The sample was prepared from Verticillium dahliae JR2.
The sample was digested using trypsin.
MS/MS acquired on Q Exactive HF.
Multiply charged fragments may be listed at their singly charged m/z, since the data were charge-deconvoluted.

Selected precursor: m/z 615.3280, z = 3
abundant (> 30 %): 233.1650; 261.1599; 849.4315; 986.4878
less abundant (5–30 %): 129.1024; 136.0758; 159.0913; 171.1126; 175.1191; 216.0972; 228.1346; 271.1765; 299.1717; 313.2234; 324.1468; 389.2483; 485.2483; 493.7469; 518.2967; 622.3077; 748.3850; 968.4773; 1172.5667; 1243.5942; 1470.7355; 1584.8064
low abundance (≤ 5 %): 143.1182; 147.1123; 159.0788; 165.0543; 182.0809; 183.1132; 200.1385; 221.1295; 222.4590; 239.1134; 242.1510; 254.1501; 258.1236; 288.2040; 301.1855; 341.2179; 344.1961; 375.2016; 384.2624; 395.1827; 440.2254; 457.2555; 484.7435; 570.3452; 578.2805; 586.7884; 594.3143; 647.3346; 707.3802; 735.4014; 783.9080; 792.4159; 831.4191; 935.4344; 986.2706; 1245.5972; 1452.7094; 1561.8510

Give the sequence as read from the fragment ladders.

The precursor has m/z 615.3280 and charge 3+, which gives a neutral mass of 1842.962 Da.

y ladder as read from the C-terminus, with water plus a proton (19.018) as the base:
y1 175.1191: +156.1013 = R
y2 288.2040: +113.0849 = L/I
y3 389.2483: +101.0443 = T
y4 518.2967: +129.0484 = E
y5 647.3346: +129.0379 = E
y6 748.3850: +101.0504 = T
y7 849.4315: +101.0465 = T
y8 986.4878: +137.0563 = H
y9 1172.5667: +186.0789 = W
y10 1243.5942: +71.0275 = A
y ion 1470.7355: +227.1413 = possibly A + R, or L/I + N, or Q + V (order not shown)
From the last y ion to the whole peptide (MH+): 373.23 = a gap that this step does not resolve

These steps get as far as [373.23 Da][227.1413 Da]AWHTTEETLR, leaving the gaps open. Leu and Ile weigh the same, so both are written L.

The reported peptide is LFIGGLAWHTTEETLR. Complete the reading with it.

373.23 = LFI (calculated 373.237)
227.1413 = GGL (calculated 227.127)
The peptide's calculated mass is 1842.963 Da.

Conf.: 99%
Fragment assignments: int(IG-CO) (143.1182); Imm-W (159.0913); int(IG) (171.1126); y1+ (175.1191); int(IGG) (228.1346); a2+ (233.1650); int(HT) (239.1134); int(GLA) (242.1510); int(AW) (258.1236); b2+ (261.1599); y2-NH3+ (271.1765); y2+ (288.2040); int(GGLA) (299.1717); int(WH) (324.1468); int(IGGL) (341.2179); int(FIGG) (375.2016); y3+ (389.2483); int(AWH) (395.1827); y8-H2O++ (484.7435); y8++ (493.7469); y4+ (518.2967); y9-NH3++ (578.2805); y9++ (586.7884); y10++ (622.3077); y5+ (647.3346); y6+ (748.3850); y14-NH3++ (783.9080); y14++ (792.4159); y7-H2O+ (831.4191); y7+ (849.4315); y8-H2O+ (968.4773); y8+ (986.4878); y9+ (1172.5667); y10+ (1243.5942); y13-H2O+ (1452.7094); y13+ (1470.7355)